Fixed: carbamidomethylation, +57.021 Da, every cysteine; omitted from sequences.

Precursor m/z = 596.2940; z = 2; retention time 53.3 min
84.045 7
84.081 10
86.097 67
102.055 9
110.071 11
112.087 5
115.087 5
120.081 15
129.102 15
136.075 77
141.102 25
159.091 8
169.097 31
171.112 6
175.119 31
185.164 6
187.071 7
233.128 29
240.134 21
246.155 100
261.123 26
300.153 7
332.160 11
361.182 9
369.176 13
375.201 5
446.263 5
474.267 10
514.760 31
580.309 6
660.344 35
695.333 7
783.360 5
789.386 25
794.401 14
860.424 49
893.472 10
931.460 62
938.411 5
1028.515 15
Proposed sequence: YPAAEWLDAR [99%]
Molecular formula: C55H78N14O16; Calculated monoisotopic mass: 1190.5720 Da; Explained intensity: 85%; Bond coverage: 9 of 9; Order not fixed by the main ion series: none
Interpreted peaks: E-H2O immonium at 84.045, L/I immonium at 86.097, E immonium at 102.055, R-NH3 immonium at 112.087, Y immonium at 136.075, internal PA-CO at 141.102, W immonium at 159.091, internal PA at 169.097, y(1) at 175.119, internal DA at 187.071, a(2) at 233.128, internal PAA at 240.134, y(2) at 246.155, b(2) at 261.123, internal LDA at 300.153, b(3) at 332.160, y(3) at 361.182, internal PAAE at 369.176, y(4) at 474.267, y(9)++ at 514.760, y(5) at 660.344, y(6) at 789.386, y(7) at 860.424, y(8) at 931.460, y(9) at 1028.515

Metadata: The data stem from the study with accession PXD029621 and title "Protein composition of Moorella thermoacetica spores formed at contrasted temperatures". The sample was taken from Moorella thermoacetica ATCC 39073. The study asks how sporulation temperature affects the structure and protein composition of Moorella thermoacetica spores. Spores were produced at the optimal (55 °C) or low-limit (45 °C) temperature, and total spore protein extracts were compared by label-free shotgun proteomics on three biological replicates per temperature. Sample conditions: strain: ATCC 39073; material: spores; treatment: sporulation at 55 °C; medium: meat liver agar; extract: total spore protein extract. Enzymatic digestion was performed using trypsin. Recorded with HCD fragmentation (instrument: Exactive Plus).